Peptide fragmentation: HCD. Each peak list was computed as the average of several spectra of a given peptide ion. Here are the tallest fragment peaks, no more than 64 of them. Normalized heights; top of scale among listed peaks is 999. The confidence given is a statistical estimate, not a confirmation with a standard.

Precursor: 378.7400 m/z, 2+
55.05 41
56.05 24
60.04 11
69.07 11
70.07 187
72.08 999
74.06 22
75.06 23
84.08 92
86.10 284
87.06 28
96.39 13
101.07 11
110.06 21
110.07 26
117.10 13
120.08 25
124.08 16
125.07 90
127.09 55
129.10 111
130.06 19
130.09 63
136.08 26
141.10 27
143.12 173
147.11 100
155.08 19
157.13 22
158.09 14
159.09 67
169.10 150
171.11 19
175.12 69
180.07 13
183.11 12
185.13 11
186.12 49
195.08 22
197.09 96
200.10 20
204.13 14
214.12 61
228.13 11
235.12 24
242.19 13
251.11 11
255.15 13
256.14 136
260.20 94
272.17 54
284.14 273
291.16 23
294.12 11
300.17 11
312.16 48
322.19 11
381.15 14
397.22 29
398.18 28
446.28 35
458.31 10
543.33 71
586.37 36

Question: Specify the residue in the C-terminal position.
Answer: Arginine (R).

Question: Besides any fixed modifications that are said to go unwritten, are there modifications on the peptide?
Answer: Nope.

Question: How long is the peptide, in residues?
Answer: 8 amino acid residues.

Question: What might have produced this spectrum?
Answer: GIGAAIVR (prob. 0.98)

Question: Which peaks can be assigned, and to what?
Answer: [(72.08, "immonium V"), (86.10, "immonium L/I"), (143.12, "a2"), (158.09, "y1-NH3"), (171.11, "b2"), (175.12, "y1"), (200.10, "int(GAA)"), (228.13, "b3"), (458.31, "y4"), (586.37, "y6")]

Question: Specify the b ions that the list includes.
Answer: b2 and b3.